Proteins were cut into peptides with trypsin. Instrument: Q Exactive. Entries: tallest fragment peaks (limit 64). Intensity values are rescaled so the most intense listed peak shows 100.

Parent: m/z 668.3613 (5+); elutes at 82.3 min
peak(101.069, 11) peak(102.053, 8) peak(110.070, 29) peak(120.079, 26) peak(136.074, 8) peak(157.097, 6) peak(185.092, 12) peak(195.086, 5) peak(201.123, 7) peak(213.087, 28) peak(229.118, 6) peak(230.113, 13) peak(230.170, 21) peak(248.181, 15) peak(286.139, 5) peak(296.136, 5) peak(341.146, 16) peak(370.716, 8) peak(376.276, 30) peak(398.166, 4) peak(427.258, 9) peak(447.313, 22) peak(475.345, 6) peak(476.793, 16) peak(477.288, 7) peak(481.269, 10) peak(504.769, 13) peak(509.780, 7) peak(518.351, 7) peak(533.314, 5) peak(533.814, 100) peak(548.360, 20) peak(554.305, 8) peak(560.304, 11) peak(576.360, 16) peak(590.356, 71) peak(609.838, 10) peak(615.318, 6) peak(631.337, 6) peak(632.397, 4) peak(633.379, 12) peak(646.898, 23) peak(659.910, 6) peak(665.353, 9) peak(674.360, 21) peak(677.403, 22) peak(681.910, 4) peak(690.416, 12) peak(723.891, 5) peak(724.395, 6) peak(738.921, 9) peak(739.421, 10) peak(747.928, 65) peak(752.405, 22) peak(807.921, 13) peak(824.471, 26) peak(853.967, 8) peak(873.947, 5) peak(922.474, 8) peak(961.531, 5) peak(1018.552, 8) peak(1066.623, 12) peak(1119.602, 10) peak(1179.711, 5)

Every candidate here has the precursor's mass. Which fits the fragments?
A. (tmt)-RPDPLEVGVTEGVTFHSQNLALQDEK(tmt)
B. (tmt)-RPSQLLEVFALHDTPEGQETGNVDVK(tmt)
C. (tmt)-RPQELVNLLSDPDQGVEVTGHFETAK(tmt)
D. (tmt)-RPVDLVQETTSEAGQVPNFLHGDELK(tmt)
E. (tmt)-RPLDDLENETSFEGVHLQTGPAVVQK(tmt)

Chosen: C ((tmt)-RPQELVNLLSDPDQGVEVTGHFETAK(tmt)).

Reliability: 0.99
Fragment ions: b7++ at 533.81 | b8++ at 590.36 | b11++ at 747.93 | y1 at 376.28 | immonium H at 110.07 | internal-DP at 213.09 | immonium F at 120.08 | y5 at 824.47 | b9++ at 646.90 | y2 at 447.31 | y4 at 677.40 | y12++ at 752.41 | cleaved tag at 230.17 | y10++ at 674.36 | y3 at 548.36 | internal-PDQ at 341.15 | b6++ at 476.79 | y13-NH3++ at 807.92 | b10++ at 690.42 | internal-DP-CO at 185.09 | b7 at 1066.62 | y8++ at 560.30 | b11-NH3++ at 739.42 | y9++ at 609.84 | y6++ at 481.27 | y8 at 1119.60 | b5++ at 427.26 | b11-H2O++ at 738.92 | y10-H2O++ at 665.35 | y15++ at 922.47 | y7 at 1018.55 | b13++ at 853.97 | b4++ at 370.72 | internal-LS at 201.12 | y7++ at 509.78 | y15+++ at 615.32 | y11++ isotope at 724.40 | internal-GV at 157.10 | internal-VE at 229.12 | y11++ at 723.89 | b8 at 1179.71 | y6 at 961.53 | internal-TGH at 296.14 | internal-GVE at 286.14 | y14++ at 873.95 | internal-GH at 195.09 | internal-PDQG at 398.17